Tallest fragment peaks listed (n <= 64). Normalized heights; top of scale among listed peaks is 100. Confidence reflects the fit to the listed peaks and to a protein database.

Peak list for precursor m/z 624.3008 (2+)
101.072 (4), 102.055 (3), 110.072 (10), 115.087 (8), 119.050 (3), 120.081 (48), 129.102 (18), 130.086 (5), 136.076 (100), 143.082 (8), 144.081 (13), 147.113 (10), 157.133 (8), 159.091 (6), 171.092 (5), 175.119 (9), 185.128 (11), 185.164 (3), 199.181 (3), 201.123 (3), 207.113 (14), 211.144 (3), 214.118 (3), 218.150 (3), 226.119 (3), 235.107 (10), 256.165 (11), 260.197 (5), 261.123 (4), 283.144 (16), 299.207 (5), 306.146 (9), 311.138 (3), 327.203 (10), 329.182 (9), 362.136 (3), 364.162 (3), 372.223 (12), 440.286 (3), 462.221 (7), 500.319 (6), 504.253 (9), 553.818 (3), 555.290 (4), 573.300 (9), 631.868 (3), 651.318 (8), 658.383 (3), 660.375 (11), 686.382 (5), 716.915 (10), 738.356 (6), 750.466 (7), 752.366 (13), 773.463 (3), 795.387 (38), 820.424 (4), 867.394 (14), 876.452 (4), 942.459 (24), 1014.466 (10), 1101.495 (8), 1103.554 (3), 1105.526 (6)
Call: AAYFGIYDT[+27.9949]AK
Probability: 90%
Formula: C59H82N12O18
Explained intensity: 56%
Precursor neutral mass: 1246.587 Da
Order not shown by the fragments: I6-Y7, D8-T9
Peaks accounted for: 115.087 a2 | 120.081 immonium F | 129.102 y1-H2O | 130.086 y1-NH3 | 136.076 immonium Y | 143.082 b2 | 147.113 y1 | 201.123 y2-NH3 | 207.113 internal AY-CO | 218.150 y2 | 235.107 internal AY | 283.144 internal YF-CO | 306.146 b3 | 311.138 internal YF | 329.182 y3-H2O | 462.221 y4 | 738.356 y6 | 795.387 y7 | 942.459 y8 | 1101.495 b10 | 1105.526 y9

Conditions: Organism: Mus musculus. Sample details: genotype: wild type; material: spleen; extract: integral membrane fraction (carbonate-extracted); time: adult. Protein digestion was performed with trypsin.